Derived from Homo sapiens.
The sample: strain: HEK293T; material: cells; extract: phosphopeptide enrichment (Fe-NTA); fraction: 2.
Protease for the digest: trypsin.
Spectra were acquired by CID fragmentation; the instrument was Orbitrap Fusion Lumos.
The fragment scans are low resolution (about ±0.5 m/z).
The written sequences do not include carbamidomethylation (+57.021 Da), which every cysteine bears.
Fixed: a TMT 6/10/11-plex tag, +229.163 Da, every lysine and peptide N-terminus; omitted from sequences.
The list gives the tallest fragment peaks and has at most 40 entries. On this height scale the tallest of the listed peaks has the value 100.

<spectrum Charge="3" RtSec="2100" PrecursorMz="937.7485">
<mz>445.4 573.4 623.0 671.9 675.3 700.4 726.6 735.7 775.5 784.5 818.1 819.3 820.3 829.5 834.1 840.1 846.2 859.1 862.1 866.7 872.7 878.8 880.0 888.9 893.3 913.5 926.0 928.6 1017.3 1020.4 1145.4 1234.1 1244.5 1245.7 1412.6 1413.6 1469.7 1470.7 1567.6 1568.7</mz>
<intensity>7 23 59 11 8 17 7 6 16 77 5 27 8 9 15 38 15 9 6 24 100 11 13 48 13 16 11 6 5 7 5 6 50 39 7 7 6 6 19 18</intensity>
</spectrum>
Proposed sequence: QENCGAQQVPAGPGTST(ph)PPSS(ph)PVR (tentative, 50%); QENCGAQQVPAGPGTS(ph)TPPSS(ph)PVR (doubtful, 15%); QENCGAQQVPAGPGTST(ph)PPS(ph)SPVR (doubtful, 10%); QENCGAQQVPAGPGT(ph)STPPSS(ph)PVR (doubtful, 5%)
Ions assigned, assuming the first:
784.5  y(15)++
623.0  y(12)-H3PO4++ or b(9)++
1244.5  b(9)
1245.7  b(9) isotope
819.3  y(7)
573.4  b(8)++ or a(3)
1567.6  y(15)
1568.7  y(15) isotope
700.4  y(13)++
834.1  y(16)++
671.9  y(12)++
820.3  y(7) isotope
1413.6  b(11) isotope
1412.6  b(11)
1470.7  y(14)
1145.4  b(8)
1017.3  b(7)
818.1  b(5)